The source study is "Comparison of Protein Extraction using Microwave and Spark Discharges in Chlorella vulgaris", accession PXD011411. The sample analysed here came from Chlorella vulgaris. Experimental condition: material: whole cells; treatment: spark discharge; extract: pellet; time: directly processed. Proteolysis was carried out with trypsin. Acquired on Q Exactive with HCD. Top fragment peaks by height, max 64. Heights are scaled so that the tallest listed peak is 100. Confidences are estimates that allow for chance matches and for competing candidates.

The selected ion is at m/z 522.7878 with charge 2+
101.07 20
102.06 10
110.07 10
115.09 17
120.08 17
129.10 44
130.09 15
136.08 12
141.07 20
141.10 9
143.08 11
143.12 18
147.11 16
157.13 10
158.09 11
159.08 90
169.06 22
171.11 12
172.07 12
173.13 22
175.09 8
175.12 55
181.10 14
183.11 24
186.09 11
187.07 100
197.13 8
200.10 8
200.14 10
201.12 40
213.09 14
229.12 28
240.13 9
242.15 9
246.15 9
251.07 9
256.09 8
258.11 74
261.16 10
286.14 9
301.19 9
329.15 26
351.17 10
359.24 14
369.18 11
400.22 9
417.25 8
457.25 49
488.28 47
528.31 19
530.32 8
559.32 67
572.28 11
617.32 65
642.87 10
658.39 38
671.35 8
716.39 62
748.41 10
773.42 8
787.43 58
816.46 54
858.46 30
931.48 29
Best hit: LDGTVAALER, probability 99%
Modified residues: none
Calculated monoisotopic mass: 1043.5611 Da
Error: -0.1 ppm
Intensity explained: 28%
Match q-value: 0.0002
Source protein: DUF7880 domain-containing protein (D9Q98_008206, A0A9D4TGA0)
Observed mass: 1043.561 Da
Stretches of unproven order: L8-E9
Peak assignments:
- y5, 559.32
- y1, 175.12
- y8, 816.46
- y4, 488.28
- a2, 201.12
- y6, 658.39
- y9, 931.48
- b2, 229.12
- y1-NH3, 158.09
- b4-H2O, 369.18
- imm. E, 102.06
- int(VAA), 242.15
- b3, 286.14
- y3-NH3, 400.22
- y3, 417.25
Probably co-isolated: DAAAVEELAR, charge 2, m/z 522.77; its peaks: b2 187.07, y2 246.15, b3 258.11, b4 329.15, y3 359.24, y5 617.32, y6 716.39, y7 787.43, y8 858.46